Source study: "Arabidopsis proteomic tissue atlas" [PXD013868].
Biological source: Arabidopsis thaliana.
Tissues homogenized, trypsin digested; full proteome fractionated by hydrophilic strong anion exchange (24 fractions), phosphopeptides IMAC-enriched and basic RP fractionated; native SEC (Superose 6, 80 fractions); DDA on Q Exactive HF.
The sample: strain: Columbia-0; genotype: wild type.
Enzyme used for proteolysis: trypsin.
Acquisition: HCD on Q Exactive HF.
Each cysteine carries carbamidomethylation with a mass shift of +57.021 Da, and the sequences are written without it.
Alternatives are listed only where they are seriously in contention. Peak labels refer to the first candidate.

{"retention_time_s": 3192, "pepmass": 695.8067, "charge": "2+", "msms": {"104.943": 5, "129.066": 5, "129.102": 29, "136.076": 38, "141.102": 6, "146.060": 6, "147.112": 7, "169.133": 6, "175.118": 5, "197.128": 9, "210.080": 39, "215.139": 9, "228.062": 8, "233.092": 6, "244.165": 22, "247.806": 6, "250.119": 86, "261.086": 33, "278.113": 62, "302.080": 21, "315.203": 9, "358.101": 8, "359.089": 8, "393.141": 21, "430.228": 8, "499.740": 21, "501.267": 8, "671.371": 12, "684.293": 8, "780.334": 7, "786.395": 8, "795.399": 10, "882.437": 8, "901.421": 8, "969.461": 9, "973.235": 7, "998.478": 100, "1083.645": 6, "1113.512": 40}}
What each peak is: y1 +K = 147.112, y2 +P = 244.165, y3 +A = 315.203, y4 +D = 430.228, y5 +A = 501.267, y7 +GL = 671.371, y8 +D = 786.395, y9 +D = 901.421, y10 +P = 998.478, y10^2+ = 499.740, y11 +D = 1113.512, b2 +NY = 278.113, b3 +D = 393.141, y1-H2O = 129.102, b2-NH3 = 261.086, a2 = 250.119, imm(Y) = 136.076
Top hit: NYDPDDGLADAPK - confident, 99%
Modified residues: none
Molecular formula: C59H87N15O24
Error: -4.3 ppm
Explained intensity: 72%
Backbone bonds with an ion: 10 of 12
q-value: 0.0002
Observed mass: 1389.599 Da
Residues the ladder does not order: N1-Y2, G7-L8